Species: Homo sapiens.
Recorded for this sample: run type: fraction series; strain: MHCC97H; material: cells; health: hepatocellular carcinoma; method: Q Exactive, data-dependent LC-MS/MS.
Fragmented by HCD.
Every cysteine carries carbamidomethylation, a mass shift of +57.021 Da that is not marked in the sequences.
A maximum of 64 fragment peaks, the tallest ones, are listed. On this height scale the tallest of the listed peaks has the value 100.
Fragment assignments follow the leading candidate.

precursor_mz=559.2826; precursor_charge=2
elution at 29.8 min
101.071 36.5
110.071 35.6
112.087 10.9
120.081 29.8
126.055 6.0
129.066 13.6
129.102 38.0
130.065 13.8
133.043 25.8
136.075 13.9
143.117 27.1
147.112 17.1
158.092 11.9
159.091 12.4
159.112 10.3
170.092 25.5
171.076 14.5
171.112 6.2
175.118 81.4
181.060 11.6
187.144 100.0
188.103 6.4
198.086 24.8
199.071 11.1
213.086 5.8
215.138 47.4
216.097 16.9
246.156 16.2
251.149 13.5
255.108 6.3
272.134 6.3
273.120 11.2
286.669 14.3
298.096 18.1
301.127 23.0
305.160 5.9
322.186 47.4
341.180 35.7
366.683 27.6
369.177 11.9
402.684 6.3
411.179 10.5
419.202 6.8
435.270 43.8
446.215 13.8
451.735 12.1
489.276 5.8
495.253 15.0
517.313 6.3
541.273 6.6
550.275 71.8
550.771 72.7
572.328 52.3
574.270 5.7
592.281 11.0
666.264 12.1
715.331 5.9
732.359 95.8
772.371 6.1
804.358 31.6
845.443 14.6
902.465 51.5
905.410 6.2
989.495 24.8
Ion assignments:
y1 +R: 175.118
y2 +F: 322.186
y3 +L: 435.270
y4 +H: 572.328
y4 2+: 286.669
y5 +C: 732.359
y5 2+: 366.683
y6 +I: 845.443
y7 +G: 902.465
y7 2+: 451.735
y8 +S: 989.495
y8 2+: 495.253
b2 +QS: 216.097
b3 +G: 273.120
y1-NH3: 158.092
y2-NH3: 305.160
y5-NH3: 715.331
b2-H2O: 198.086
b2-NH3: 199.071
b3-H2O: 255.108
b4-NH3: 369.177
b6-NH3: 666.264
a1: 101.071
a2: 188.103
p-H2O 2+: 550.275
p-NH3 2+: 550.771
int(GI-CO): 143.117
int(GI): 171.112
int(HL): 251.149
int(CH): 298.096
int(ICH): 411.179
immonium H: 110.071
immonium R-NH3: 112.087
immonium F: 120.081
immonium C(cam): 133.043
Peptide: QSGICHLFR, almost certain, 99%
Calculated monoisotopic mass: 1116.5498 Da | Bond coverage: 8 of 8 | Taxon: Homo sapiens | Precursor neutral mass: 1116.551 Da